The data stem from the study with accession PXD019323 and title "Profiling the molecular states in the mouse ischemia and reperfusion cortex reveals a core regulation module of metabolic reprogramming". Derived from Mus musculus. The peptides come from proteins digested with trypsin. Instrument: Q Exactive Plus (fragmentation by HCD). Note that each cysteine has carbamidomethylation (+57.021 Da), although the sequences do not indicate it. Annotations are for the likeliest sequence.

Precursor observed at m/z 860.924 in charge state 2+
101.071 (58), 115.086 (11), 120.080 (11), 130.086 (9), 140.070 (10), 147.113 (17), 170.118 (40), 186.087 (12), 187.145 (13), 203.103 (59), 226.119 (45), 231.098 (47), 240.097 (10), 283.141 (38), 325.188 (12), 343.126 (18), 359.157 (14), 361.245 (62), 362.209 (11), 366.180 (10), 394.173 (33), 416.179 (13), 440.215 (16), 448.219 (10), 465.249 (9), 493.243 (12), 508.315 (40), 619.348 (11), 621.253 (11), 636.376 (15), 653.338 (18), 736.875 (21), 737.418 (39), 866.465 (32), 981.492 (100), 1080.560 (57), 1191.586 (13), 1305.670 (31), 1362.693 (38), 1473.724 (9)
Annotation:
immonium Q	101.071
immonium F	120.080
y1-NH3	130.086
y1	147.113
int. QG	186.087
a2	203.103
int. PQ	226.119
b2	231.098
int. QGP	283.141
int. PQV	325.188
b3	359.157
y2	361.245
int. FK(+86.04)	362.209
b4	416.179
int. PQVD	440.215
y3	508.315
y4-NH3	619.348
y4	636.376
y10^2+	653.338
y12-H2O^2+	736.875
y5	737.418
y6	866.465
y7	981.492
y8	1080.560
y9-NH3	1191.586
y10	1305.670
y11	1362.693
y12-NH3	1473.724
Interpretation: TEQGPQVDETQFK(+86.04)K
Probability: 90%
Calculated mass: 1719.8315 Da; Backbone bonds with an ion: 11 of 13; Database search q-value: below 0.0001; Source protein: Aldehyde dehydrogenase, mitochondrial (Aldh2, P47738); Protein positions: 358-371; Taxon: Mus musculus; Neutral mass: 1719.833 Da; Order not shown by the fragments: T1-E2, P5-Q6